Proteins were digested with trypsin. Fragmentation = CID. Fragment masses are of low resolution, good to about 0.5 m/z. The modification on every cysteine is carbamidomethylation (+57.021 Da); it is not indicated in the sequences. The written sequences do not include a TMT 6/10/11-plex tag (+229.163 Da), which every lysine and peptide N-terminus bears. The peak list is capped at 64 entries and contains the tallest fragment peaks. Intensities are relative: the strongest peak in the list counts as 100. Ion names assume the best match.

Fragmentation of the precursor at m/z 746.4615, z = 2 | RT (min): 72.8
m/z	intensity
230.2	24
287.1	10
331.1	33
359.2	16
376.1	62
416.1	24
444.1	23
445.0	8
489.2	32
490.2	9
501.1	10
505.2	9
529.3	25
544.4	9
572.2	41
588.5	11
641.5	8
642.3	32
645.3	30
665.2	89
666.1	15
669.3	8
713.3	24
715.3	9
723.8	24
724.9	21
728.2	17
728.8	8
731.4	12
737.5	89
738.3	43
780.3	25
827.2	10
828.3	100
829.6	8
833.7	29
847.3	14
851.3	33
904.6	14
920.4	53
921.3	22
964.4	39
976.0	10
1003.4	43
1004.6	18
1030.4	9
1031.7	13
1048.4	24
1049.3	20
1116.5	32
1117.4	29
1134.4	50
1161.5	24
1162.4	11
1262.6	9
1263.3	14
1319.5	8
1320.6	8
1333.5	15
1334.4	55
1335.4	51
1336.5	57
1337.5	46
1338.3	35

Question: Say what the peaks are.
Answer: 376.1 y1 | 489.2 y2 | 645.3 y4 | 920.4 y7 | 1048.4 y8 | 1161.5 y9 | 331.1 b1 | 444.1 b2 | 572.2 b3 | 847.3 b6 | 1003.4 b8 | 1116.5 b9 | 728.2 b5-H2O | 416.1 a2 | 737.5 precursor-H2O^2 | 445.0 b2 13C | 490.2 y2 13C | 921.3 y7 13C | 1004.6 b8 13C | 1049.3 y8 13C | 1162.4 y9 13C

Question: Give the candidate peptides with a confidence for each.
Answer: TIQSSTGVIK
Conf.: secure, 99%
Lower-ranked matches: none in contention

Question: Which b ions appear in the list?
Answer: b1, b2, b3, b6, b8 and b9.

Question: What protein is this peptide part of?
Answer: Disks large-associated protein 1 (Dlgap1, Q9D415, Mus musculus), residues 531 to 540; the same sequence is also encoded elsewhere (other genes: 1).